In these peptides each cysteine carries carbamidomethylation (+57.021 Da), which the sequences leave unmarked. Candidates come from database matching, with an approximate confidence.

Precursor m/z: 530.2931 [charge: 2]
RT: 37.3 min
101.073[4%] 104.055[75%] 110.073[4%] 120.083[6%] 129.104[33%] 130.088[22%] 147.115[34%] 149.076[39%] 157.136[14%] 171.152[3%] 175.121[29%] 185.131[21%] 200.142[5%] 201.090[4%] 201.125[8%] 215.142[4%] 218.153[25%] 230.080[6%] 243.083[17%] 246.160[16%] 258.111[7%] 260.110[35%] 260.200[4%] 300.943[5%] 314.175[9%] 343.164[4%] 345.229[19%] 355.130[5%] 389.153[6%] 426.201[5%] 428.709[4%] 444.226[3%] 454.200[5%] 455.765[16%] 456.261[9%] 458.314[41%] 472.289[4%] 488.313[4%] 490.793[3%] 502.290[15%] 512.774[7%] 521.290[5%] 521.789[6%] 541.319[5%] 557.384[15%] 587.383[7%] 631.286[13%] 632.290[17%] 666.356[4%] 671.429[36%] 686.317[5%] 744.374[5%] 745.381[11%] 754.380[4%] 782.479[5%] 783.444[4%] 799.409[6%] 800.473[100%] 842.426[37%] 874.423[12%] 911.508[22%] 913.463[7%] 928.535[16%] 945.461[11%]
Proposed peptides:
1) MQENVLVAR (99%)
Precursor mass error: +16.4 ppm; Matched intensity: 52%; Bonds covered: 8 of 8; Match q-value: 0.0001; Protein: Multidrug ABC transporter ATP-binding protein (CKN69_07215, A0A7Z8D0L5); Residues: 1-9; Taxon: Carnobacterium divergens; Measured neutral mass: 1058.572 Da
Fragment assignments:
101.073[4%](immonium Q) 104.055[75%](immonium M) 110.073[4%](n/a) 120.083[6%](n/a) 129.104[33%](n/a) 130.088[22%](n/a) 147.115[34%](n/a) 149.076[39%](n/a) 157.136[14%](n/a) 171.152[3%](n/a) 175.121[29%](y1) 185.131[21%](n/a) 200.142[5%](n/a) 201.090[4%](n/a) 201.125[8%](n/a) 215.142[4%](n/a) 218.153[25%](n/a) 230.080[6%](n/a) 243.083[17%](b2-NH3) 246.160[16%](y2) 258.111[7%](int(QE)) 260.110[35%](b2) 260.200[4%](n/a) 300.943[5%](n/a) 314.175[9%](n/a) 343.164[4%](int(ENV)) 345.229[19%](y3) 355.130[5%](n/a) 389.153[6%](b3) 426.201[5%](n/a) 428.709[4%](n/a) 444.226[3%](n/a) 454.200[5%](n/a) 455.765[16%](y8-H2O^2+) 456.261[9%](y8-NH3^2+) 458.314[41%](y4) 472.289[4%](n/a) 488.313[4%](n/a) 490.793[3%](n/a) 502.290[15%](n/a) 512.774[7%](n/a) 521.290[5%](precursor-H2O^2+) 521.789[6%](precursor-H2O^2+ isotope) 541.319[5%](n/a) 557.384[15%](y5) 587.383[7%](n/a) 631.286[13%](n/a) 632.290[17%](n/a) 666.356[4%](n/a) 671.429[36%](y6) 686.317[5%](n/a) 744.374[5%](n/a) 745.381[11%](n/a) 754.380[4%](n/a) 782.479[5%](n/a) 783.444[4%](y7-NH3) 799.409[6%](n/a) 800.473[100%](y7) 842.426[37%](n/a) 874.423[12%](n/a) 911.508[22%](y8-NH3) 913.463[7%](n/a) 928.535[16%](y8) 945.461[11%](n/a)

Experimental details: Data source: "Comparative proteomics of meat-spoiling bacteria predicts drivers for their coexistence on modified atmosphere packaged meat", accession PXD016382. Conditions of this sample: material: bacterial cells; medium: meat simulation medium; time: exponential growth phase. Digestion was done with trypsin. Which instrument and fragmentation? Q Exactive HF-X and HCD.